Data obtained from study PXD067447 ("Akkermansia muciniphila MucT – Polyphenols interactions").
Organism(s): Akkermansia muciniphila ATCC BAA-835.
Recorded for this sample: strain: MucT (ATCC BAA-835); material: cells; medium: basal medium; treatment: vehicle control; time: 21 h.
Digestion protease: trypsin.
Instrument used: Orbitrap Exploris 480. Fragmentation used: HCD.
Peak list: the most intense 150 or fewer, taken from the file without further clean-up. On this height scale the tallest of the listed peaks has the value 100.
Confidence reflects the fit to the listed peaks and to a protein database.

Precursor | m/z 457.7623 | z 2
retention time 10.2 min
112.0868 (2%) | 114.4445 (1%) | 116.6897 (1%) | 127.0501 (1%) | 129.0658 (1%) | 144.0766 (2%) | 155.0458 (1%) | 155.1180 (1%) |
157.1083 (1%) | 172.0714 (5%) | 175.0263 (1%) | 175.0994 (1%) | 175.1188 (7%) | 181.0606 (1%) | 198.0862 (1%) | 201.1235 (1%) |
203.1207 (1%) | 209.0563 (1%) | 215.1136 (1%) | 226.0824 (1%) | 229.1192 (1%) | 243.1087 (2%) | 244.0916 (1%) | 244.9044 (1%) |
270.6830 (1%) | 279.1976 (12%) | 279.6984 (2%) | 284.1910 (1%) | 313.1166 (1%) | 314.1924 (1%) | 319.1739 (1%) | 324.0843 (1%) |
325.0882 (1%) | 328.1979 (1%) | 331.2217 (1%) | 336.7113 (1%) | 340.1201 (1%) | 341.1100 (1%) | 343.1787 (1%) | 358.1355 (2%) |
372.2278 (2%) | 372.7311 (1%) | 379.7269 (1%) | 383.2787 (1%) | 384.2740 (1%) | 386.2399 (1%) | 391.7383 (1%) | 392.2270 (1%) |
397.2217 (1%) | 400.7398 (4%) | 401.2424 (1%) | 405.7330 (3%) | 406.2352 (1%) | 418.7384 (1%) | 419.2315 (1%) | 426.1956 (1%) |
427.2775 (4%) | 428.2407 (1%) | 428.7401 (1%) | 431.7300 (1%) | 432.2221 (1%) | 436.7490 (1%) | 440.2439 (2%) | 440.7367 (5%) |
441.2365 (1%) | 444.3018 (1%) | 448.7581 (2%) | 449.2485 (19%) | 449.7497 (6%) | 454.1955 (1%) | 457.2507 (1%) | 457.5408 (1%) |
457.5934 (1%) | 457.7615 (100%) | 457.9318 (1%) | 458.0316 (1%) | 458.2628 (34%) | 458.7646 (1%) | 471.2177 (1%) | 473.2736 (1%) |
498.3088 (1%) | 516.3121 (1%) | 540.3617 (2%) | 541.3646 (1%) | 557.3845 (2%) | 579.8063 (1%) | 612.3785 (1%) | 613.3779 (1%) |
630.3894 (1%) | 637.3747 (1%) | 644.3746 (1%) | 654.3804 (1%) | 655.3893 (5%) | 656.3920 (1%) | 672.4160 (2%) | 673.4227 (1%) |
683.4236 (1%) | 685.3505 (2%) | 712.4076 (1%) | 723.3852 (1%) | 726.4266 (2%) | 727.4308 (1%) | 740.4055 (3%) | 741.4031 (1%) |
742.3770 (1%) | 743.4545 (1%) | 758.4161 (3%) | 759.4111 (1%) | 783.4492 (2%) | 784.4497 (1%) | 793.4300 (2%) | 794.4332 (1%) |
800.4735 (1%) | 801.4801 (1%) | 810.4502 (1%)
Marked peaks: 112.09 -> immonium R-NH3 | 129.07 -> int. GA | 144.08 -> a2 | 155.05 -> b2-NH3 | 157.11 -> y1-H2O | 172.07 -> b2 | 175.12 -> y1 | 201.12 -> int. DI-CO | 215.11 -> a3 | 226.08 -> b3-NH3 | 229.12 -> int. DI | 243.11 -> b3 | 244.09 -> int. GAD | 270.68 -> y4-NH3(2+) | 279.20 -> y4(2+) | 279.70 -> y4(2+) iso1 | 314.19 -> y2-NH3 | 328.20 -> y5-NH3(2+) | 331.22 -> y2 | 336.71 -> y5(2+) | 341.11 -> b4-NH3 | 358.14 -> b4 | 372.23 -> y6(2+) | 372.73 -> y6(2+) iso1 | 383.28 -> int. IIR | 391.74 -> y7-H2O(2+) | 392.23 -> y7-NH3(2+) | 400.74 -> y7(2+) | 401.24 -> y7(2+) iso1 | 427.28 -> y3-NH3 | 444.30 -> y3 | 448.76 -> parent-H2O(2+) | 449.25 -> parent-NH3(2+) | 449.75 -> parent-NH3(2+) iso1 | 454.20 -> b5-NH3 | 457.76 -> parent(2+) | 458.26 -> parent(2+) iso1 | 458.76 -> parent(2+) iso2 | 471.22 -> b5 | 540.36 -> y4-NH3 | 541.36 -> y4-NH3 iso1 | 557.38 -> y4 | 655.39 -> y5-NH3 | 656.39 -> y5-NH3 iso1 | 672.42 -> y5 | 673.42 -> y5 iso1 | 712.41 -> a7 | 723.39 -> b7-NH3 | 726.43 -> y6-NH3 | 727.43 -> y6-NH3 iso1 | 740.41 -> b7 | 741.40 -> b7 iso1 | 743.45 -> y6 | 783.45 -> y7-NH3 | 784.45 -> y7-NH3 iso1 | 800.47 -> y7 | 801.48 -> y7 iso1
Potential peptides: {"NGADIIRR": "99%"}
Calculated mass: 913.5094 Da | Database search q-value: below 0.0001 | Source protein: Large ribosomal subunit protein bL34 (rpmH, B2URJ7)